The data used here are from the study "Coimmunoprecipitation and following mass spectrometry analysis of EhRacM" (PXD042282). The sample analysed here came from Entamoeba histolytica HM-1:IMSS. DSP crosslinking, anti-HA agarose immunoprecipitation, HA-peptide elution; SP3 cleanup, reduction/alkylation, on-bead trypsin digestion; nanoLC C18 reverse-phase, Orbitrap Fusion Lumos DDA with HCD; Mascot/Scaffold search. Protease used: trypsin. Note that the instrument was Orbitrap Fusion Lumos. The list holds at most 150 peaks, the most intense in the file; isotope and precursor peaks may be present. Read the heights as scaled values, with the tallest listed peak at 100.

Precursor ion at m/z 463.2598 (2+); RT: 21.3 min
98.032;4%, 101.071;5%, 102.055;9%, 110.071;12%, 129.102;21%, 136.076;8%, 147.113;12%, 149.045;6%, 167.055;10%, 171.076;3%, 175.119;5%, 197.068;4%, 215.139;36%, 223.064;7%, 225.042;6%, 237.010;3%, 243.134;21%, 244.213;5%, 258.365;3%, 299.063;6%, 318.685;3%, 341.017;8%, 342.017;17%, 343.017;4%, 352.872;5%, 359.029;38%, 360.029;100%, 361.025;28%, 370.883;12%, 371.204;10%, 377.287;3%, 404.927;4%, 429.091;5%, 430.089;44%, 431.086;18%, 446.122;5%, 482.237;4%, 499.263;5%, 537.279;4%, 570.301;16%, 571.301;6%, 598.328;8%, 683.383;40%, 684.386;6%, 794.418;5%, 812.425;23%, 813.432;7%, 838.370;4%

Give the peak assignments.
683.383 -> y6, 215.139 -> a2, 812.425 -> y7, 243.134 -> b2, 129.102 -> y1-H2O, 570.301 -> y5, 110.071 -> immonium H, 147.113 -> y1, 371.204 -> y3, 102.055 -> immonium E, 813.432 -> y7 iso1, 571.301 -> y5 iso1, 684.386 -> y6 iso1, 499.263 -> y4, 101.071 -> immonium Q, 794.418 -> y7-H2O, 482.237 -> y4-NH3

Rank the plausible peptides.
IEIAQHSK - high

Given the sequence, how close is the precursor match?
The theoretical m/z is 463.2587, which gives an error of +2.3 ppm.

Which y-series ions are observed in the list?
y1, y3, y4, y5, y6 and y7.

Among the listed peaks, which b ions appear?
b2.

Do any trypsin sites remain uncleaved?
No missed cleavages.